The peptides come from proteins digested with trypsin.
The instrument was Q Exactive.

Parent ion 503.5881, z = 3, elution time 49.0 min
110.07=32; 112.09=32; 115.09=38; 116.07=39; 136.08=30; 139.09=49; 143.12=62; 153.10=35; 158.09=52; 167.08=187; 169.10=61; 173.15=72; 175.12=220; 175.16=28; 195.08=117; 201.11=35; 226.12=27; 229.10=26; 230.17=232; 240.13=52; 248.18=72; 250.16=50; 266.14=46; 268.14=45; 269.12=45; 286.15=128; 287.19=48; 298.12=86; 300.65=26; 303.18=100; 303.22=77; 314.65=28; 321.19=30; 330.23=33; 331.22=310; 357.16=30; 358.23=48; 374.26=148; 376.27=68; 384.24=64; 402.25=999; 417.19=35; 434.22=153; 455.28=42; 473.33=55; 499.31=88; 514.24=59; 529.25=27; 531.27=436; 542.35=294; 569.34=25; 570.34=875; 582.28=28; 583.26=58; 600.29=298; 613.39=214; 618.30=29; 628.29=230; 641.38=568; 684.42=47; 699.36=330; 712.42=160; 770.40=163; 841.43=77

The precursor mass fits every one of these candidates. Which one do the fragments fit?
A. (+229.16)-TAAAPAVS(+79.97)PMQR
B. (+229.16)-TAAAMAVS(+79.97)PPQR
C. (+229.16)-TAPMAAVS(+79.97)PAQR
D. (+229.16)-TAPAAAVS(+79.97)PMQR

Candidate D, (+229.16)-TAPAAAVS(+79.97)PMQR. In terms of matched b and y ions, the counts are 9 for A, 4 for B, 5 for C and 11 for D.

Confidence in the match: firm, 99%
Assignments: R-NH3 immonium = 112.09; y1-NH3 = 158.09; internal AP = 169.10; y1 = 175.12; internal PM-CO = 201.11; internal PM = 229.10; cleaved tag = 230.17; internal APA = 240.13; y4^2 = 266.14; y2-NH3 = 286.15; y5-H3PO4^2 = 300.65; y2 = 303.18; a1 = 303.22; b1 = 331.22; internal PMQ = 357.16; a2 = 374.26; b2-H2O = 384.24; b2 = 402.25; y3-NH3 = 417.19; y3 = 434.22; b3 = 499.31; y4-NH3 = 514.24; y4 = 531.27; a4 = 542.35; b4 = 570.34; y5-H3PO4 = 600.29; a5 = 613.39; b5 = 641.38; a6 = 684.42; y6-H3PO4 = 699.36; b6 = 712.42; y7-H3PO4 = 770.40; y8-H3PO4 = 841.43